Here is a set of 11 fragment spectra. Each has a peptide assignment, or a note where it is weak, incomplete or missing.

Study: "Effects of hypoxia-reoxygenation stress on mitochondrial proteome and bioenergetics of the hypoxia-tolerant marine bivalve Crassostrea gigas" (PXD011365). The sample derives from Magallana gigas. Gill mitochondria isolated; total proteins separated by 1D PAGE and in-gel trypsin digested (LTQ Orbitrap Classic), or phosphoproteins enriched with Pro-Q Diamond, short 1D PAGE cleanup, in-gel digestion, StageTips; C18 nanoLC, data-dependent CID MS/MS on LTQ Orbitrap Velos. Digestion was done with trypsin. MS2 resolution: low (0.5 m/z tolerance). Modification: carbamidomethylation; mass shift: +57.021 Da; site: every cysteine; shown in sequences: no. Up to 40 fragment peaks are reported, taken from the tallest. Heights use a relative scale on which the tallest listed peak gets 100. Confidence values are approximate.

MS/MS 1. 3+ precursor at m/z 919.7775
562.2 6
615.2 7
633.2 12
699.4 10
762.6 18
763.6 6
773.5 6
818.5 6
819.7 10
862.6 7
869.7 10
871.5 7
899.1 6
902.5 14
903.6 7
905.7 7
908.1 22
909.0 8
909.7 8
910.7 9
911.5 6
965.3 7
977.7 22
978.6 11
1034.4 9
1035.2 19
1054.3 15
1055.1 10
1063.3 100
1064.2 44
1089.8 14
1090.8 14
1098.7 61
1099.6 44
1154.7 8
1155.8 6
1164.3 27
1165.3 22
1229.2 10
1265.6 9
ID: VETTMKIM[Oxidation]NTTVGTGSGNM[Oxidation]SDKGLPR
Conf.: 85%
Not ruled out: something unlisted - 15%
Elemental formula: C111H193N33O42S3
Precursor error: -1.3 ppm
Cleavages seen: 7 of 25
Ion assignments:
562.2 6 b5
615.2 7 n/a
633.2 12 n/a
699.4 10 n/a
762.6 18 b14^2
763.6 6 n/a
773.5 6 n/a
818.5 6 n/a
819.7 10 n/a
862.6 7 b17^2
869.7 10 n/a
871.5 7 n/a
899.1 6 n/a
902.5 14 n/a
903.6 7 n/a
905.7 7 n/a
908.1 22 n/a
909.0 8 n/a
909.7 8 n/a
910.7 9 b18-18^2
911.5 6 n/a
965.3 7 n/a
977.7 22 y19^2
978.6 11 n/a
1034.4 9 y20^2
1035.2 19 n/a
1054.3 15 n/a
1055.1 10 n/a
1063.3 100 n/a
1064.2 44 n/a
1089.8 14 n/a
1090.8 14 n/a
1098.7 61 y21^2
1099.6 44 n/a
1154.7 8 n/a
1155.8 6 n/a
1164.3 27 y22^2
1165.3 22 n/a
1229.2 10 n/a
1265.6 9 y24^2

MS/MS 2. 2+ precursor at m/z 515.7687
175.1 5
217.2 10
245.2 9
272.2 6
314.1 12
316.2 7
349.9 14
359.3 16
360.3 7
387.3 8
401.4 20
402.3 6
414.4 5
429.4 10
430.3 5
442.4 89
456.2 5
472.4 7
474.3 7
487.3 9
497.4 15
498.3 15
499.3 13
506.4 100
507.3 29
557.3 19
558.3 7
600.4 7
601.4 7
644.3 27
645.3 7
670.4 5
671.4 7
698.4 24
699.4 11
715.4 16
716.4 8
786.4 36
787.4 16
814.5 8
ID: FPAASPAAGNK
Conf.: 85%
Not ruled out: something unlisted - 15%
Elemental formula: C46H71N13O14
Precursor error: -1.5 ppm
Cleavages seen: 5 of 10
Ion assignments:
175.1 5 n/a
217.2 10 a2
245.2 9 b2
272.2 6 n/a
314.1 12 n/a
316.2 7 b3
349.9 14 n/a
359.3 16 a4
360.3 7 n/a
387.3 8 b4
401.4 20 n/a
402.3 6 n/a
414.4 5 n/a
429.4 10 n/a
430.3 5 n/a
442.4 89 y10^2
456.2 5 b5-18
472.4 7 n/a
474.3 7 b5
487.3 9 n/a
497.4 15 n/a
498.3 15 n/a
499.3 13 n/a
506.4 100 precursor-18^2
507.3 29 n/a
557.3 19 y6
558.3 7 y6 iso1
600.4 7 n/a
601.4 7 n/a
644.3 27 y7
645.3 7 y7 iso1
670.4 5 n/a
671.4 7 n/a
698.4 24 y8-17
699.4 11 y8-17 iso1
715.4 16 y8
716.4 8 y8 iso1
786.4 36 y9
787.4 16 y9 iso1
814.5 8 n/a

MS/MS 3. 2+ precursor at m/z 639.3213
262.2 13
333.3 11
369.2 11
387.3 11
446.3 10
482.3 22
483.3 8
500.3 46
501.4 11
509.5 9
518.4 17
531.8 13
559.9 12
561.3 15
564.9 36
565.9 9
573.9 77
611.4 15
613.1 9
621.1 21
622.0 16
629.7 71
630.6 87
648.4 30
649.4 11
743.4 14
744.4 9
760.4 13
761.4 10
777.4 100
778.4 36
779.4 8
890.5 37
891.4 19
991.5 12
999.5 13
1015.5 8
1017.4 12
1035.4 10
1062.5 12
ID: VDATIESDLASR isolated at M+1
Conf.: 90%
Not ruled out: n/a
Elemental formula: C52H89N15O22
Cleavages seen: 9 of 11
Ion assignments:
262.2 13 y2
333.3 11 y3
369.2 11 b4-18
387.3 11 b4
446.3 10 y4
482.3 22 b5-18
483.3 8 b5-18 iso1
500.3 46 b5
501.4 11 b5 iso1
509.5 9 n/a
518.4 17 n/a
531.8 13 y10^2
559.9 12 n/a
561.3 15 y5
564.9 36 n/a
565.9 9 n/a
573.9 77 n/a
611.4 15 b6-18
613.1 9 n/a
621.1 21 n/a
622.0 16 n/a
629.7 71 precursor-18^2
630.6 87 n/a
648.4 30 y6
649.4 11 y6 iso1
743.4 14 n/a
744.4 9 n/a
760.4 13 y7-17
761.4 10 n/a
777.4 100 y7
778.4 36 y7 iso1
779.4 8 n/a
890.5 37 y8
891.4 19 y8 iso1
991.5 12 y9
999.5 13 n/a
1015.5 8 b10
1017.4 12 n/a
1035.4 10 n/a
1062.5 12 y10

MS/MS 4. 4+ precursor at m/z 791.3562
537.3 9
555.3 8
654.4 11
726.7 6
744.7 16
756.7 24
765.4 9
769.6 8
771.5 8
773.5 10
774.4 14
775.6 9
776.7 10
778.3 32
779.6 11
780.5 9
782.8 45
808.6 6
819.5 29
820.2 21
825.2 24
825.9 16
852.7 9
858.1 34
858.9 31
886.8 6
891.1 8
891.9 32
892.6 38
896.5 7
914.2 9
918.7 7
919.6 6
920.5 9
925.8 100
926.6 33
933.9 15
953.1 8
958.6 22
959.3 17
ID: not identified

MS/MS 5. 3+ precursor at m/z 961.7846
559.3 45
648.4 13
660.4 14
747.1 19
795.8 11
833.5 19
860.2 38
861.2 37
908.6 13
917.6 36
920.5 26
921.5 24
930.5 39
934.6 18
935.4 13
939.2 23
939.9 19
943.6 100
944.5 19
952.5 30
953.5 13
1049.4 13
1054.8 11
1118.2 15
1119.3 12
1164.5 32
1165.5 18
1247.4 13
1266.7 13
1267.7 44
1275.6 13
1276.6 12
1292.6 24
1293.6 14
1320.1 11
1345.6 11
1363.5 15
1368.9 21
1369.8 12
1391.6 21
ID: unknown

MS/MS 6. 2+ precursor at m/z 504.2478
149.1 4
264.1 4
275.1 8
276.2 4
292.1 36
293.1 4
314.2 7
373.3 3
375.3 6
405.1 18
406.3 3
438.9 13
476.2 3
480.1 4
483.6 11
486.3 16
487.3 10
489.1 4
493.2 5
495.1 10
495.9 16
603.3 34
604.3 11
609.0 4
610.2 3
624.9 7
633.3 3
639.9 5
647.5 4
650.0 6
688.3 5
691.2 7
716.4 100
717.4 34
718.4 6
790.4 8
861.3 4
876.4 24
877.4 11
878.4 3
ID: MCLVEVEK
Conf.: 95%
Not ruled out: n/a
Elemental formula: C42H74N10O14S2
Precursor error: -1.7 ppm
Cleavages seen: 6 of 7
Ion assignments:
149.1 4 n/a
264.1 4 a2
275.1 8 b2-17
276.2 4 y2
292.1 36 b2
293.1 4 n/a
314.2 7 n/a
373.3 3 n/a
375.3 6 y3
405.1 18 b3
406.3 3 b3 iso1
438.9 13 y7^2
476.2 3 a4
480.1 4 n/a
483.6 11 n/a
486.3 16 y4-18 or b4-18
487.3 10 n/a
489.1 4 n/a
493.2 5 n/a
495.1 10 precursor-18^2
495.9 16 n/a
603.3 34 y5
604.3 11 y5 iso1
609.0 4 n/a
610.2 3 n/a
624.9 7 n/a
633.3 3 b5
639.9 5 n/a
647.5 4 n/a
650.0 6 n/a
688.3 5 n/a
691.2 7 n/a
716.4 100 y6
717.4 34 y6 iso1
718.4 6 n/a
790.4 8 n/a
861.3 4 b7
876.4 24 y7
877.4 11 y7 iso1
878.4 3 n/a

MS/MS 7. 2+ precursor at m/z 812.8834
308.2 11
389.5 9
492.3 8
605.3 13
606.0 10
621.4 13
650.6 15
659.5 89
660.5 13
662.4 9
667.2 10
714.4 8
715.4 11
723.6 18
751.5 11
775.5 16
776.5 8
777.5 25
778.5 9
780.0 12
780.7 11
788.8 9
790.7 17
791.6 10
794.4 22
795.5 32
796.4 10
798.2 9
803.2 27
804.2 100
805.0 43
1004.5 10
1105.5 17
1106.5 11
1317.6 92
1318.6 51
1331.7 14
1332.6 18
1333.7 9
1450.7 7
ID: NATESTEDREFLGR
Conf.: 90%
Not ruled out: n/a
Elemental formula: C66H105N21O27
Precursor error: +2.1 ppm
Cleavages seen: 5 of 13
Ion assignments:
308.2 11 n/a
389.5 9 n/a
492.3 8 y4
605.3 13 y10^2
606.0 10 n/a
621.4 13 y5
650.6 15 n/a
659.5 89 n/a
660.5 13 n/a
662.4 9 n/a
667.2 10 n/a
714.4 8 n/a
715.4 11 b7-18
723.6 18 n/a
751.5 11 n/a
775.5 16 n/a
776.5 8 n/a
777.5 25 y6
778.5 9 y6 iso1
780.0 12 n/a
780.7 11 n/a
788.8 9 n/a
790.7 17 n/a
791.6 10 n/a
794.4 22 n/a
795.5 32 n/a
796.4 10 n/a
798.2 9 n/a
803.2 27 n/a
804.2 100 precursor-18^2
805.0 43 n/a
1004.5 10 b9
1105.5 17 y9-17 or a10
1106.5 11 n/a
1317.6 92 n/a
1318.6 51 n/a
1331.7 14 n/a
1332.6 18 n/a
1333.7 9 n/a
1450.7 7 b13

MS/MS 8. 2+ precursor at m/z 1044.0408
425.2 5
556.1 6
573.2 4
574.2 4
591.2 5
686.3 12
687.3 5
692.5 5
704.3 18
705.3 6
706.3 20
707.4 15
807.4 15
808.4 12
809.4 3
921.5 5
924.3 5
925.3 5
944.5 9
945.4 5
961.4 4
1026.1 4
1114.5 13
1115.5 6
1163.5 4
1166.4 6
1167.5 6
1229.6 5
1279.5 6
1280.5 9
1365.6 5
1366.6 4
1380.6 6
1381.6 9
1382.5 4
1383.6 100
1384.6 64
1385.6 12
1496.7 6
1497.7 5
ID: NMEIAFTLNESLVDLHLK
Conf.: 55%
Not ruled out: something unlisted - 45%
Ion assignments:
425.2 5 n/a
556.1 6 n/a
573.2 4 n/a
574.2 4 n/a
591.2 5 n/a
686.3 12 n/a
687.3 5 n/a
692.5 5 n/a
704.3 18 n/a
705.3 6 n/a
706.3 20 b6 or y6-18
707.4 15 n/a
807.4 15 b7
808.4 12 n/a
809.4 3 n/a
921.5 5 y16^2
924.3 5 y8
925.3 5 n/a
944.5 9 n/a
945.4 5 n/a
961.4 4 n/a
1026.1 4 n/a
1114.5 13 n/a
1115.5 6 n/a
1163.5 4 b10
1166.4 6 n/a
1167.5 6 y10
1229.6 5 n/a
1279.5 6 n/a
1280.5 9 y11
1365.6 5 n/a
1366.6 4 n/a
1380.6 6 n/a
1381.6 9 y12
1382.5 4 y12 iso1
1383.6 100 n/a
1384.6 64 n/a
1385.6 12 n/a
1496.7 6 n/a
1497.7 5 n/a

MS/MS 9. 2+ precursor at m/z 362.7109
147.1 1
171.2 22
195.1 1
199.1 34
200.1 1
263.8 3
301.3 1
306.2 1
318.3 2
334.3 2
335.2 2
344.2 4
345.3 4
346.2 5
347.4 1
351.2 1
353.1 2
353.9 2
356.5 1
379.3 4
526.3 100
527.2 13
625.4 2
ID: unidentified

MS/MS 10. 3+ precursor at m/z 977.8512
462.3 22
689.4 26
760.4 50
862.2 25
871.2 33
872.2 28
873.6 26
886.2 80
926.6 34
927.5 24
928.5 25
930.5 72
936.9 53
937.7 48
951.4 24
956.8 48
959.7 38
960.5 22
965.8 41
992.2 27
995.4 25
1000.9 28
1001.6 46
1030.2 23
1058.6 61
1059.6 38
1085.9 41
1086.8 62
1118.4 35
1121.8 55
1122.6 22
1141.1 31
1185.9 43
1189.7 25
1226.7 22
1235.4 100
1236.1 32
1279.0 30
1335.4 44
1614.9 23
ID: unidentified

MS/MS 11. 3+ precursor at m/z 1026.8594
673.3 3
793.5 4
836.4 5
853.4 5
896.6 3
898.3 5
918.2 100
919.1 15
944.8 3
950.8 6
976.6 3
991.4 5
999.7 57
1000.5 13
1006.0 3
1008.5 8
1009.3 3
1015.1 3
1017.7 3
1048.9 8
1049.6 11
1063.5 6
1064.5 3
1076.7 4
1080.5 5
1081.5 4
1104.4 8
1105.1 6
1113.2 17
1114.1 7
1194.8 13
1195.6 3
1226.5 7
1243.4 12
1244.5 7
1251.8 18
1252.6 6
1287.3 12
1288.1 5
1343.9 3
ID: unidentified